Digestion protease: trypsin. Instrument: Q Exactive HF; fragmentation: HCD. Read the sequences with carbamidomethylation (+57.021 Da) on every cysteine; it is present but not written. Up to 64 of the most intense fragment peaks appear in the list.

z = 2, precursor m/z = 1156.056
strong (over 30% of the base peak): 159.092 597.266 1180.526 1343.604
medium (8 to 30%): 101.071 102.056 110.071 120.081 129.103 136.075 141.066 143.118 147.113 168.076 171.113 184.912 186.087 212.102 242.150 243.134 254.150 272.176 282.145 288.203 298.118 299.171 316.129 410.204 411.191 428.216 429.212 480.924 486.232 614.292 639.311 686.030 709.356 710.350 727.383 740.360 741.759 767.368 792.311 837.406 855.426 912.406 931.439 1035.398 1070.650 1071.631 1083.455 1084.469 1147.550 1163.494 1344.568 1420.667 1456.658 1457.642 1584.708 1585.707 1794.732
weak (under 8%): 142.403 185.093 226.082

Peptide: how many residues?
Its length is 21 residues.

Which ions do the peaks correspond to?
ion	m/z
y_1	147.113
y_5	639.311
y_6	740.360
y_8	912.406
y_10	1083.455
y_11	1180.526
y_12	1343.604
y_13	1456.658
y_15	1584.708
b_2	186.087
b_3	299.171
b_4	428.216
b_5	614.292
b_6	727.383
b_8	855.426
y_1-H2O	129.103
y_11-NH3	1163.494
b_2-H2O	168.076
b_3-NH3	282.145
b_4-H2O	410.204
b_4-NH3	411.191
b_5-NH3	597.266
b_6-H2O	709.356
b_6-NH3	710.350
b_7-NH3	767.368
a_1	101.071
precursor-NH3 2+	1147.550
internal-GL-CO	143.118
internal-GL	171.113
internal-IGA	242.150
internal-LE	243.134
internal-EW-H2O	298.118
internal-EW	316.129
internal-LEW	429.212
internal-GLEW	486.232
E immonium	102.056
Y immonium	136.075
W immonium	159.092
y_15 iso1	1585.707

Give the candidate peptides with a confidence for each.
QGLEWIGAIYPGNGDTSYNQK, 99%